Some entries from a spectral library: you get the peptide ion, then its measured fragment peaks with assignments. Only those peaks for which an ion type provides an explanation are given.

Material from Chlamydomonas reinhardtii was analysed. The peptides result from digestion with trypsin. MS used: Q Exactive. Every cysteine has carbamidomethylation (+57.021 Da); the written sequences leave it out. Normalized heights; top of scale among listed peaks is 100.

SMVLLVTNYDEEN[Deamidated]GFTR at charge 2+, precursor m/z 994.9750
mass=431.232, rel=100, ion=b4
mass=643.386, rel=79, ion=b6
mass=595.278, rel=53, ion=y5
mass=1346.548, rel=43, ion=y11
mass=853.371, rel=43, ion=y7
mass=544.316, rel=40, ion=b5
mass=526.308, rel=39, ion=b5-H2O
mass=516.322, rel=38, ion=a5
mass=1245.501, rel=29, ion=y10
mass=413.223, rel=18, ion=b4-H2O
mass=724.327, rel=13, ion=y6
mass=835.365, rel=12, ion=y7-H2O
Certainty: 90%